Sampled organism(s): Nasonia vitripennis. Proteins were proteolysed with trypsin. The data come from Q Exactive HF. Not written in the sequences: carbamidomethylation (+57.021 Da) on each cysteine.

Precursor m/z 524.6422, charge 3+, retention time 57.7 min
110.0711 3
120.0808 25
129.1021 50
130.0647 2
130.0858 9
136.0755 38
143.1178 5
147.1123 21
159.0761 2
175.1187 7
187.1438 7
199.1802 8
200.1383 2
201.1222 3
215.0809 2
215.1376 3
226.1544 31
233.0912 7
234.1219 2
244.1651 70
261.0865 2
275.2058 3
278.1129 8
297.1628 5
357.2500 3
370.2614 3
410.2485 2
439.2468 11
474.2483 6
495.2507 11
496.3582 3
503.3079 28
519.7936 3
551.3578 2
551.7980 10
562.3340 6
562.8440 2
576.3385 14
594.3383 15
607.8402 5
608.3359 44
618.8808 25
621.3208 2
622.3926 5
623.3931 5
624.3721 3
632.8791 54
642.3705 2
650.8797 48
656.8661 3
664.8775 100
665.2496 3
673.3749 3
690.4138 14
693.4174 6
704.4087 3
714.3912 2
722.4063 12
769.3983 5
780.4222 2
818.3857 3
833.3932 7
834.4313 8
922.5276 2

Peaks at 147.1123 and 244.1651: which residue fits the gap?
Spacing 97.0528 -> proline (P), residue mass 97.0528.

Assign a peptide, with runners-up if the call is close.
RLM[Oxidation]GFPDRLLLPK
Assignment confidence: 0.99
Competing matches: none in contention

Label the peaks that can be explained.
ion	m/z
imm(F)	120.0808
y1-H2O	129.1021
y1-NH3	130.0858
y1	147.1123
y2-H2O	226.1544
y2	244.1651
y3	357.2500
y6++	370.2614
b4-CH4SO	410.2485
b4	474.2483
b8++	495.2507
int(RLLL)	496.3582
parent-CH4SO+++	503.3079
b9++	551.7980
b10++	608.3359
b5	621.3208
b11++	664.8775
b12-H2O++	704.4087
b7-CH4SO	769.3983
b7	833.3932

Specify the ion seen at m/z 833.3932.
That peak, m/z 833.3932, is b7: the first 7 residues (RLMGFPD), charge 1+.

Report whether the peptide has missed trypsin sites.
2 altogether: after R1 and R8.

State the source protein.
Uncharacterized protein (100118565, A0A7M6UW47), residues 595 to 607.

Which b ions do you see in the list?
b4, b5, b7, b8, b9, b10 and b11.